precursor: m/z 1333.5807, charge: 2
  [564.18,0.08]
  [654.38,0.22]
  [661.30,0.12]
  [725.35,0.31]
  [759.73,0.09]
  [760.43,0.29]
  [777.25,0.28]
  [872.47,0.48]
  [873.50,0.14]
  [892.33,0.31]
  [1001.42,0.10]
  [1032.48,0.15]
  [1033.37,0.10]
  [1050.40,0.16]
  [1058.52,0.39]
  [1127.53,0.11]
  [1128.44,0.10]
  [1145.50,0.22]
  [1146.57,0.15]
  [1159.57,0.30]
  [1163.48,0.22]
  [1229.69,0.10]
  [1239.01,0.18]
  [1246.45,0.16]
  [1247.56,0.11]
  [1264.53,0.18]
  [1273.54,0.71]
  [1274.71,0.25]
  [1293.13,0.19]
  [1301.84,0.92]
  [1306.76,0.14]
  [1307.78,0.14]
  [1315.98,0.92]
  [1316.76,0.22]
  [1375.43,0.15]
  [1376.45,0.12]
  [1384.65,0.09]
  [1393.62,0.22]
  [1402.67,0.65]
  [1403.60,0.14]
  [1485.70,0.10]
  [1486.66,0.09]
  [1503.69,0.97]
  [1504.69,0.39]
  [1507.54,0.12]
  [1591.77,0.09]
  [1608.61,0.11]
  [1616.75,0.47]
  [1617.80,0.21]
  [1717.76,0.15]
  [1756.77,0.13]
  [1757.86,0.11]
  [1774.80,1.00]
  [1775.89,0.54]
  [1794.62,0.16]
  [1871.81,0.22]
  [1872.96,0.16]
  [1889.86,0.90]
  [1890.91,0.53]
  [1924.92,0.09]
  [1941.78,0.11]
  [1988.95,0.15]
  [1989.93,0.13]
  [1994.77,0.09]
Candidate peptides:
1. GDM(ox)LMNVDGTLTENTGEFATNYEK: low, 60%
2. GDMLM(ox)NVDGTLTENTGEFATNYEK: low, 40%
Protein: Na(+)-translocating NADH-quinone reductase subunit C (nqrC, A0A6I0QNP5); Species: Bacteroides thetaiotaomicron
Annotated peaks under the best match:
  [564.18,0.08] = b_5
  [654.38,0.22] = y_5
  [661.30,0.12] = b_6-NH3
  [725.35,0.31] = y_6
  [759.73,0.09] = n/a
  [760.43,0.29] = b_7-NH3
  [777.25,0.28] = b_7
  [872.47,0.48] = y_7
  [873.50,0.14] = y_7 13C
  [892.33,0.31] = b_8
  [1001.42,0.10] = y_8
  [1032.48,0.15] = b_10-H2O
  [1033.37,0.10] = n/a
  [1050.40,0.16] = b_10
  [1058.52,0.39] = y_9
  [1127.53,0.11] = n/a
  [1128.44,0.10] = n/a
  [1145.50,0.22] = b_11-H2O
  [1146.57,0.15] = n/a
  [1159.57,0.30] = y_10
  [1163.48,0.22] = b_11
  [1229.69,0.10] = n/a
  [1239.01,0.18] = n/a
  [1246.45,0.16] = n/a
  [1247.56,0.11] = n/a
  [1264.53,0.18] = b_12
  [1273.54,0.71] = y_11
  [1274.71,0.25] = y_11 13C
  [1293.13,0.19] = n/a
  [1301.84,0.92] = n/a
  [1306.76,0.14] = n/a
  [1307.78,0.14] = n/a
  [1315.98,0.92] = n/a
  [1316.76,0.22] = n/a
  [1375.43,0.15] = n/a
  [1376.45,0.12] = n/a
  [1384.65,0.09] = y_12-H2O
  [1393.62,0.22] = b_13
  [1402.67,0.65] = y_12
  [1403.60,0.14] = y_12 13C
  [1485.70,0.10] = y_13-H2O
  [1486.66,0.09] = n/a
  [1503.69,0.97] = y_13
  [1504.69,0.39] = y_13 13C
  [1507.54,0.12] = b_14
  [1591.77,0.09] = b_15-NH3
  [1608.61,0.11] = b_15
  [1616.75,0.47] = y_14
  [1617.80,0.21] = y_14 13C
  [1717.76,0.15] = y_15
  [1756.77,0.13] = n/a
  [1757.86,0.11] = n/a
  [1774.80,1.00] = y_16
  [1775.89,0.54] = y_16 13C
  [1794.62,0.16] = b_17
  [1871.81,0.22] = y_17-H2O
  [1872.96,0.16] = y_17-H2O 13C
  [1889.86,0.90] = y_17
  [1890.91,0.53] = y_17 13C
  [1924.92,0.09] = n/a
  [1941.78,0.11] = b_18
  [1988.95,0.15] = y_18
  [1989.93,0.13] = y_18 13C
  [1994.77,0.09] = b_19-H2O

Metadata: The sample analysed here came from Bacteroides thetaiotaomicron. Conditions of this sample: strain: 3731. Proteolysis: trypsin. Run on LTQ Orbitrap Classic, fragmented with CID. Expect fragment mass errors of up to 0.5 m/z.